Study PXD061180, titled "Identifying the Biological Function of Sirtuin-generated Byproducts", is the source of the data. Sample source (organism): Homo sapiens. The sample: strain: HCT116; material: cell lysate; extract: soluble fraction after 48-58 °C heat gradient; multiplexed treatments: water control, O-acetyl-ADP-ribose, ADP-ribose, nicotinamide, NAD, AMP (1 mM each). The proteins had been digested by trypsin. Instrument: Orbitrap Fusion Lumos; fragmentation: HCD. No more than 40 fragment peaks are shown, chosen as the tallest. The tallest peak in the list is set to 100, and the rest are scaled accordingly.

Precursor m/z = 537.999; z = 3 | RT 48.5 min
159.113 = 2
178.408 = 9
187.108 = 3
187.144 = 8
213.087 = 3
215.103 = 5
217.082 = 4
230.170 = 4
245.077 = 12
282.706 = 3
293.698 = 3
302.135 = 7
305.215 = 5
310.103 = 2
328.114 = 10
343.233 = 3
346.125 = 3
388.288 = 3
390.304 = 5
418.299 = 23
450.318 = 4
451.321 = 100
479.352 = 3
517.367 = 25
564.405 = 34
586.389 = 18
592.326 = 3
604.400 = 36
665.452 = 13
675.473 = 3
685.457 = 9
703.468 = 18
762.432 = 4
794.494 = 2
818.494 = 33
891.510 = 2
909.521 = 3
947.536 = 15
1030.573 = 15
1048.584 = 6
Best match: [TMTpro]-IVSVDETIK[TMTpro]
Est. probability: 0.99
Other candidates: none in contention
Formula: C60[13C]14H128N12[15N]4O22; Theoretical neutral mass: 1610.9740 Da; Explained intensity: 89%; Bond coverage: 8 of 8; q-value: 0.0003; Protein: T-complex protein 1 subunit eta (CCT7, Q99832); Precursor neutral mass: 1610.975 Da; Residues whose order the peaks leave open: none
Fragment assignments:
159.113 = 2 [int(VS-CO)]
178.408 = 9 [n/a]
187.108 = 3 [int(VS)]
187.144 = 8 [n/a]
213.087 = 3 [n/a]
215.103 = 5 [int(VD)]
217.082 = 4 [int(DE-CO)]
230.170 = 4 [n/a]
245.077 = 12 [int(DE)]
282.706 = 3 [y(2)++]
293.698 = 3 [n/a]
302.135 = 7 [int(SVD)]
305.215 = 5 [cleaved tag]
310.103 = 2 [n/a]
328.114 = 10 [int(DET-H2O)]
343.233 = 3 [n/a]
346.125 = 3 [int(DET)]
388.288 = 3 [n/a]
390.304 = 5 [a(1)]
418.299 = 23 [b(1)]
450.318 = 4 [n/a]
451.321 = 100 [y(1)]
479.352 = 3 [n/a]
517.367 = 25 [b(2)]
564.405 = 34 [y(2)]
586.389 = 18 [b(3)-H2O]
592.326 = 3 [n/a]
604.400 = 36 [b(3)]
665.452 = 13 [y(3)]
675.473 = 3 [a(4)]
685.457 = 9 [b(4)-H2O]
703.468 = 18 [b(4)]
762.432 = 4 [n/a]
794.494 = 2 [y(4)]
818.494 = 33 [b(5)]
891.510 = 2 [y(5)-H2O]
909.521 = 3 [y(5)]
947.536 = 15 [b(6)]
1030.573 = 15 [b(7)-H2O]
1048.584 = 6 [b(7)]